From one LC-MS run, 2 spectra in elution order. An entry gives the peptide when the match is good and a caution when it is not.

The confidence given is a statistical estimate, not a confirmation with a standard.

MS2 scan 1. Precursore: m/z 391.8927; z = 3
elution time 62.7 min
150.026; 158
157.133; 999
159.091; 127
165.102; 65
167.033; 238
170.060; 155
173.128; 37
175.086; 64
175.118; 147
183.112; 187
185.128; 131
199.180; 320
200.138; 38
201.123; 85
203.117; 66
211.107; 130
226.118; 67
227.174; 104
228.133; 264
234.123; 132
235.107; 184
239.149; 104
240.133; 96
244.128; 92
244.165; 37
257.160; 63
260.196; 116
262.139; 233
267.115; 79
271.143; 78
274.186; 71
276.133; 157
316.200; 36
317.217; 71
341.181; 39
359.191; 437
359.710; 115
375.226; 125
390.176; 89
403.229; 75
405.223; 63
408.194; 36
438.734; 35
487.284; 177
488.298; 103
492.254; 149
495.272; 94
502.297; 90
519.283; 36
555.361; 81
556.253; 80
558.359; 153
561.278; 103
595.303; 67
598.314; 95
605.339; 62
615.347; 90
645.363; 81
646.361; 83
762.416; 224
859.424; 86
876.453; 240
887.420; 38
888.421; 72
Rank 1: AILNFQKPDK, probability 0.99
Modified residues: none
Formula: C54H88N14O15
Identified fragments:
| m/z | ion |
|---|---|
| 157.133 | a2+ |
| 185.128 | b2+ |
| 244.128 | y2-H2O+ |
| 262.139 | y2+ |
| 341.181 | y3-H2O+ |
| 359.191 | y3+ |
| 390.176 | internal-NFQ |
| 438.734 | y7++ |
| 487.284 | y4+ |
| 495.272 | y8++ |
| 598.314 | y5-NH3+ |
| 615.347 | y5+ |
| 762.416 | y6+ |
| 859.424 | y7-NH3+ |
| 876.453 | y7+ |

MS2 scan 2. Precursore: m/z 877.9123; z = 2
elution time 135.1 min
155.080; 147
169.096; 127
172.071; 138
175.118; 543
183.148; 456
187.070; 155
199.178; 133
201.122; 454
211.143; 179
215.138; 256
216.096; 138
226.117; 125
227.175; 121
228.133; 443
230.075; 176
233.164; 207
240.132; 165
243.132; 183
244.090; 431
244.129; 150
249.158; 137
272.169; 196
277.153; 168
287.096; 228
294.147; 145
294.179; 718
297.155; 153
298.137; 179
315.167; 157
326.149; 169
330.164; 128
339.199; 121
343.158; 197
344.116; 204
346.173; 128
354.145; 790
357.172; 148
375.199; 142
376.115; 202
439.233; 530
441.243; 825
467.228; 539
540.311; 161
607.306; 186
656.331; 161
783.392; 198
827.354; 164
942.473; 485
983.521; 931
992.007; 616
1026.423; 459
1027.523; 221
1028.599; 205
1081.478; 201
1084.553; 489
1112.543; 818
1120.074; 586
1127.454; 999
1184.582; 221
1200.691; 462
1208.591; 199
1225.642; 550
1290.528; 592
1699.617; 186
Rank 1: unassigned

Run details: The protease used was trypsin. Instrument used: Q Exactive.